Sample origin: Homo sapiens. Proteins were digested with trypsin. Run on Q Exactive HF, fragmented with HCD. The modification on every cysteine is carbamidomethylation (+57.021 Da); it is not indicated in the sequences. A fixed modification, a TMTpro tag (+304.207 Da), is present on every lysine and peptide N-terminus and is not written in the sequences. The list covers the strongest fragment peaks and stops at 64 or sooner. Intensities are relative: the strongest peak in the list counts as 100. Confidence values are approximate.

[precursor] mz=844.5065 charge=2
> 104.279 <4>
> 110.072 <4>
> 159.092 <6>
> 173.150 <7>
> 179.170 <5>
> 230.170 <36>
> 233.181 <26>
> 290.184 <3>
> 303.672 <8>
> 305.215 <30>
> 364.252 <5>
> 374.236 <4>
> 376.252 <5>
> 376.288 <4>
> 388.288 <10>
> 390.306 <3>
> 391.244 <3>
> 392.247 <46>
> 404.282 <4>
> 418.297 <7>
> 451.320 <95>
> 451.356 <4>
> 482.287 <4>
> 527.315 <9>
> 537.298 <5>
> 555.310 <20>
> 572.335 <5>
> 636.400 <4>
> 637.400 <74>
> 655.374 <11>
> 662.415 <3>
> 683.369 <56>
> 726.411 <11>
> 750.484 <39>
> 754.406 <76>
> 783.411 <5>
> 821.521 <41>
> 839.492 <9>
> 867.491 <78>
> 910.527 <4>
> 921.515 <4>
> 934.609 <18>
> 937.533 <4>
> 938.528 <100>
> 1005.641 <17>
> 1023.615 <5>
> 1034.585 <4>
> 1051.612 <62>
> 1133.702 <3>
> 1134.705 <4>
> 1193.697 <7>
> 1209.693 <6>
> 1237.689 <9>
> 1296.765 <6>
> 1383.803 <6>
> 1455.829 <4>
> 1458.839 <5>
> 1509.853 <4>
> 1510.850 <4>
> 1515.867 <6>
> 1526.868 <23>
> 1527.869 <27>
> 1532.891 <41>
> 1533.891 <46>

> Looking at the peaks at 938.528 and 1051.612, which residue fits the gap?
Observed 113.084, residue mass 113.084, matched to leucine or isoleucine (L/I).

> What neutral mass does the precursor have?
1686.998 Da, found by subtracting 1.00728 from the m/z and multiplying the difference by 2.

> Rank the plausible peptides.
* SYQALALWK (secure)

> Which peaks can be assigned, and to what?
imm(W) 159.092 | cleaved tag 305.215 | a1 364.252 | b1 392.247 | y1 451.320 | a2 527.315 | b2-H2O 537.298 | b2 555.310 | y2 637.400 | a3 655.374 | b3 683.369 | a4 726.411 | y3 750.484 | b4 754.406 | y4 821.521 | a5 839.492 | b5 867.491 | a6 910.527 | y5 934.609 | b6 938.528 | y6 1005.641 | a7 1023.615 | b7-NH3 1034.585 | b7 1051.612 | y7 1133.702 | y7 13C 1134.705 | a8 1209.693 | b8 1237.689 | y8 1296.765

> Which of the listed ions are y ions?
y1, y2, y3, y4, y5, y6, y7 and y8.

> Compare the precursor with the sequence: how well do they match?
That is an error of +1.8 ppm, since the calculated m/z is 844.5050.